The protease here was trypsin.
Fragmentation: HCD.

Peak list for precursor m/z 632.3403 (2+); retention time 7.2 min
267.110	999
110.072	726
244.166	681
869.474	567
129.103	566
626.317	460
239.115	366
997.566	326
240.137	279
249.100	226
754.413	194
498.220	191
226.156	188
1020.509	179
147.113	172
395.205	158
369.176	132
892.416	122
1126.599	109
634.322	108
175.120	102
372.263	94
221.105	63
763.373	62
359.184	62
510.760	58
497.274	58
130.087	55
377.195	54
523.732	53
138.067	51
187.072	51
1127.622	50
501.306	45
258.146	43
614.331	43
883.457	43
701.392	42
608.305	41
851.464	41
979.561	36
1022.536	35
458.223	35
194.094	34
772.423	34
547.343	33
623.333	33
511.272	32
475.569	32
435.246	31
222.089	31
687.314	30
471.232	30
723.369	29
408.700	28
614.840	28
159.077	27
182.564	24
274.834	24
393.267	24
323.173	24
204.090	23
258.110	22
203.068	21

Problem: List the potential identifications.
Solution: HEKPAAEEKPK
Chance of being right: 99%

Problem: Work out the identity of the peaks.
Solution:
267.11  b2
110.07  imm. H
244.17  y2
869.47  y8
129.10  y1-H2O
626.32  int. PAAEEK
239.12  a2
997.57  y9
240.14  int. PAA
249.10  b2-H2O
754.41  y7-H2O
498.22  int. PAAEE
226.16  y2-H2O
1020.51  b9
147.11  y1
395.21  b3
369.18  int. PAAE
892.42  b8
1126.60  y10
634.32  b6
372.26  y3
763.37  b7
510.76  b9²⁺
130.09  y1-NH3
377.20  b3-H2O
501.31  y4
258.15  int. EK
701.39  y6
851.46  y8-H2O
979.56  y9-H2O
458.22  int. AEEK
772.42  y7
623.33  prec-H2O²⁺
435.25  y8²⁺

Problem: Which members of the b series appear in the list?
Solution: b2, b3, b6, b7, b8 and b9.